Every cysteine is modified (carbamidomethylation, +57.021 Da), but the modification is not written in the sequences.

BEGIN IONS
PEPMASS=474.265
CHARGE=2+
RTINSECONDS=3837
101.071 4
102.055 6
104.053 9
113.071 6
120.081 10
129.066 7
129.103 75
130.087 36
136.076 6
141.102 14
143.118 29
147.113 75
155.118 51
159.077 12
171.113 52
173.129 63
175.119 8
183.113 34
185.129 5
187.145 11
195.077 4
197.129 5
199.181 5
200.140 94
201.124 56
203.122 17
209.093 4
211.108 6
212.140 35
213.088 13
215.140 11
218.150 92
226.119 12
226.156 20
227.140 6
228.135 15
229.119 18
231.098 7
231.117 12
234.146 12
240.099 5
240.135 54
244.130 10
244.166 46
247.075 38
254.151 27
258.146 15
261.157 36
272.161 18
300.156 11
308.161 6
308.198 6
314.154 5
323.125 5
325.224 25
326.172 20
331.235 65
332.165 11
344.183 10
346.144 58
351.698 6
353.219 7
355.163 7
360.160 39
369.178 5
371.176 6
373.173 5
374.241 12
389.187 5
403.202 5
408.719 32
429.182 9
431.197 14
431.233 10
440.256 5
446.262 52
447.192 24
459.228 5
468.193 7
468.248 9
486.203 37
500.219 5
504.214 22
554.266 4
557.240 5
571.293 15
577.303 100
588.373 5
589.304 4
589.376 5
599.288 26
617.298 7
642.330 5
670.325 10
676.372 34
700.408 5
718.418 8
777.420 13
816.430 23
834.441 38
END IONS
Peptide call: LGTVMDIAK (near certain)
Mods: none
Bond coverage: 8 of 8
Protein match: Autotransporter domain-containing protein (HMPREF0397_1414, D5RDX9)
Position in protein: 753-761
Protein's organism: Fusobacterium nucleatum
Observed mass: 946.515 Da
Residues whose order the peaks leave open: none
Identified fragments: Imm-M 104.05, y1-H2O 129.10, y1-NH3 130.09, a2 143.12, y1 147.11, internal GT 159.08, b2 171.11, internal IA 185.13, y2-H2O 200.14, y2-NH3 201.12, internal VM-CO 203.12, y2 218.15, internal DI 229.12, internal VM 231.12, internal GTV-H2O 240.14, a3 244.17, internal MD 247.08, b3-H2O 254.15, internal GTV 258.15, b3 272.16, internal DIA 300.16, internal TVM-H2O 314.15, y3 331.24, internal TVM 332.17, internal VMD 346.14, b4-H2O 353.22, internal MDI 360.16, internal GTVM 389.19, y8-H2O(2+) 408.72, internal MDIA 431.20, y4 446.26, internal TVMD 447.19, internal VMDI 459.23, y5 577.30, a6 589.30, b6-H2O 599.29, b6 617.30, y6 676.37, y7 777.42, y8-H2O 816.43, y8 834.44

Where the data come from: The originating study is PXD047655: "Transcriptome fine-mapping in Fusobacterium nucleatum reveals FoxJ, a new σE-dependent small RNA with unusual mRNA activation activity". The sample is from Fusobacterium nucleatum subsp. nucleatum ATCC 23726. Recorded for this sample: strain: ATCC 23726; material: cells; genome: NZ_CP028109.1. The peptides come from proteins digested with trypsin. The measurements used Orbitrap Fusion as the mass spectrometer and HCD for fragmentation.